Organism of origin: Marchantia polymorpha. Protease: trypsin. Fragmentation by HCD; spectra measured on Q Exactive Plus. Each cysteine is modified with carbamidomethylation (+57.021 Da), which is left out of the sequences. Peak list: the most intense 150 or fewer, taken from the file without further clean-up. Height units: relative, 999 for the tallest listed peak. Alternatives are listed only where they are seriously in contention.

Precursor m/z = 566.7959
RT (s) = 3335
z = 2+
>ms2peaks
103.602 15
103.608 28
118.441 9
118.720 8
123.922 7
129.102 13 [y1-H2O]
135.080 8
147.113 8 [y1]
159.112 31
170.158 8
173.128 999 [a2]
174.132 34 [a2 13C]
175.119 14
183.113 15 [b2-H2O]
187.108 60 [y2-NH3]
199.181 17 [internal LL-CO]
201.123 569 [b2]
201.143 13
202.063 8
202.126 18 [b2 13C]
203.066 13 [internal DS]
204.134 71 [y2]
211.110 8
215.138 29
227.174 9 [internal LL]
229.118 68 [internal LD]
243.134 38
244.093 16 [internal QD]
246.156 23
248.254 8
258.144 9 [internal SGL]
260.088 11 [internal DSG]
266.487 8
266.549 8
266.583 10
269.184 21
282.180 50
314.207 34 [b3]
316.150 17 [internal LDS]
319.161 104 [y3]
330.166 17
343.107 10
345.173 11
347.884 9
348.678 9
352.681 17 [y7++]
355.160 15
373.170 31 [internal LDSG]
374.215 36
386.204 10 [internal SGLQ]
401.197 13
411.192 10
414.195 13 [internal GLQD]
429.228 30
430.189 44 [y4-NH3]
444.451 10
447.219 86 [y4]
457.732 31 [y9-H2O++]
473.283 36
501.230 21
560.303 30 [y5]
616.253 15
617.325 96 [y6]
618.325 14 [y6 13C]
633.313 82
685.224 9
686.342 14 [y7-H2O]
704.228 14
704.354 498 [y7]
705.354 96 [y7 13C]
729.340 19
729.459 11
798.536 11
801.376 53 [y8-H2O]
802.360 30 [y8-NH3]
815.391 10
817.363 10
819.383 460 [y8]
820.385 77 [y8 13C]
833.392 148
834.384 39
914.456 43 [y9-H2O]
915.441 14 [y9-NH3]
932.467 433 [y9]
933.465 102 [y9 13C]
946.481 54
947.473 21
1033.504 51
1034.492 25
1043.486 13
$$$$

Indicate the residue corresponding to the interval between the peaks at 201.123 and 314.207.
Here the gap is 113.084, a match for leucine or isoleucine (L/I) with its residue mass of 113.084.

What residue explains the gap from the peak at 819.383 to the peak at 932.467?
Difference 113.084, in line with leucine or isoleucine (L/I) (residue mass 113.084).

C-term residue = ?
Lysine, i.e. K.

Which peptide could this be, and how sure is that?
1) SLLDSGLQDGK - 0.99
Probably mixed in: VSLEACVQAR [z=2] - y1 175.119, y2 246.156, y3 374.215, y4 473.283, y5 633.313, y7 833.392, y8 946.481, y9 1033.504